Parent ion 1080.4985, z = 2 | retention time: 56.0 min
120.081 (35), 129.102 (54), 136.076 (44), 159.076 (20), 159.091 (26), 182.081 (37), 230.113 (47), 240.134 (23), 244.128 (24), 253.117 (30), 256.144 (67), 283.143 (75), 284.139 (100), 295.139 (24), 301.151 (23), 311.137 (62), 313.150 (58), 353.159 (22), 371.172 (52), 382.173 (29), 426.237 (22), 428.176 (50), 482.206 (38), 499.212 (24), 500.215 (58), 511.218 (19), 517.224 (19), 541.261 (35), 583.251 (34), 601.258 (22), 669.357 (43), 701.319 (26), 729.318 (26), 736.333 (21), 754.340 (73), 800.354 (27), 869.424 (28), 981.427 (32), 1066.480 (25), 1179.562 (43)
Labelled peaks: {"y1": 182.08, "y2": 253.12, "y9": 981.43, "b2": 311.14, "b3": 382.17, "b4": 511.22, "b6": 754.34, "b9": 1066.48, "b10": 1179.56, "b6-18": 736.33, "a2": 283.14, "TGA internal": 230.11, "PSQ-18 internal": 295.14, "TGAA internal": 301.15, "PSQ internal": 313.15, "PWS-18 internal": 353.16, "PWS internal": 371.17, "DPSQ internal": 428.18, "PWSE internal": 500.22, "PWSET internal": 601.26, "F immonium": 120.08, "Y immonium": 136.08, "W immonium": 159.09}
Assignment: FYAEKDPSQIPWSETGAAY [0.90]
Monoisotopic mass: 2158.9848 Da
Precursor error: -1.1 ppm
Cleavages seen: 8 of 18
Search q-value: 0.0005

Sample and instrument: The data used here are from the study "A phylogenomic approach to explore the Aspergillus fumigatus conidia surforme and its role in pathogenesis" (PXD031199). Sample conditions: material: conidial surface peptides (trypsin shaving); medium: potato dextrose agar. The protease here was trypsin. The instrument in this experiment was Q Exactive HF.